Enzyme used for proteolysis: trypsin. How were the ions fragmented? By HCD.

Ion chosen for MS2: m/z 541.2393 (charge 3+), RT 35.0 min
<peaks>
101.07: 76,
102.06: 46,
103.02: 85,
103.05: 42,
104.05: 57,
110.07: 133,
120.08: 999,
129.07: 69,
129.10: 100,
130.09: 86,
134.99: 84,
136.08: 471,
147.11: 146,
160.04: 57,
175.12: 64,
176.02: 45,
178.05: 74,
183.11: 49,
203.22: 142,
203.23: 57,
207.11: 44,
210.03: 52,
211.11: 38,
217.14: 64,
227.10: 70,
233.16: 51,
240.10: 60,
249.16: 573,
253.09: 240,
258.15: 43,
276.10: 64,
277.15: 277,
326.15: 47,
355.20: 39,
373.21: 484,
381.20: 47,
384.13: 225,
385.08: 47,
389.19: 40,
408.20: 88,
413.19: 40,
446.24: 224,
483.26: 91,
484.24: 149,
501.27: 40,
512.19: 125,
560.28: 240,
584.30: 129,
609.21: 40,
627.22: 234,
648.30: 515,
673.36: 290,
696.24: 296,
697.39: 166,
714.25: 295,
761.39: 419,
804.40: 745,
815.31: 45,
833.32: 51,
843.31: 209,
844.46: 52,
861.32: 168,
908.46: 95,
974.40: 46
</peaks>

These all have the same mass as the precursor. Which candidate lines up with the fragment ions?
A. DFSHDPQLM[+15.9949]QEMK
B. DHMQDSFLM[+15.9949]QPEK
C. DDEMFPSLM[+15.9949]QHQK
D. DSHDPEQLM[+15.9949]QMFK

Result: B, DHMQDSFLM[+15.9949]QPEK.

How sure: 99%
Assigned peaks: 120.08 imm F, 648.30 y5+, 373.21 y3+, 761.39 y6+, 696.24 b6-H2O+, 714.25 b6+, 253.09 b2+, 627.22 b5+, 384.13 b3+, 843.31 b7-H2O+, 861.32 b7+, 697.39 y6-CH4SO+, 484.24 y4-NH3+, 147.11 y1+, 110.07 imm H, 584.30 y5-CH4SO+, 512.19 b4+, 129.10 y1-H2O+, 908.46 y7+, 483.26 y4-H2O+, 408.20 int FLM[+15.9949], 130.09 y1-NH3+, 101.07 imm Q, 227.10 int PE, 276.10 int M[+15.9949]Q, 104.05 imm M, 844.46 y7-CH4SO+, 833.32 a7+, 381.20 y6++, 102.06 imm E, 974.40 b8+, 258.15 y2-H2O+, 609.21 b5-H2O+, 501.27 y4+, 389.19 int LM[+15.9949]Q, 355.20 y3-H2O+